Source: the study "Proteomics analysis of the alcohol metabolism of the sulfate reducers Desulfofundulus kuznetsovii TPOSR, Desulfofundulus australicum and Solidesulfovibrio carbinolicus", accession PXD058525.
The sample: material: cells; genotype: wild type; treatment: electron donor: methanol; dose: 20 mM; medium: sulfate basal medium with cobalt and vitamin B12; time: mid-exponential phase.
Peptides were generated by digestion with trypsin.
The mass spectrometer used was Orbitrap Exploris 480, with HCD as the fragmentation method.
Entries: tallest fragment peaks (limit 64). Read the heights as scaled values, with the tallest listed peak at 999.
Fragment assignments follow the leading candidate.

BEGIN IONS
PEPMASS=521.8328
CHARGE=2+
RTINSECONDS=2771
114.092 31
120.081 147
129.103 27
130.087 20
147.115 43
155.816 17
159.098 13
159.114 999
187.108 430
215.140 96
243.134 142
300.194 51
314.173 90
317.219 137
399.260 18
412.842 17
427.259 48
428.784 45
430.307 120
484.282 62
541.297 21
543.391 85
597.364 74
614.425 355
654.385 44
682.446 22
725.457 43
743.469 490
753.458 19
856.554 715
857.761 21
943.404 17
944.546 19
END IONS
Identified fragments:
147.115 y1
317.219 y3
430.307 y4
543.391 y5
614.425 y6
743.469 y7
856.554 y8
428.784 y8^2
187.108 b2
300.194 b3
129.103 y1-H2O
130.087 y1-NH3
725.457 y7-H2O
159.114 a2
215.140 int. LE-CO
243.134 int. LE
314.173 int. LEA
427.259 int. LEAL
ID: SVLEALLGIK (0.99)
Mods: none
Formula: C48H87N11O14
Calculated monoisotopic mass: 1041.6434 Da
Share of listed intensity explained: 88%
Cleavages seen: 7 of 9
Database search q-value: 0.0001
Precursor neutral mass: 1041.651 Da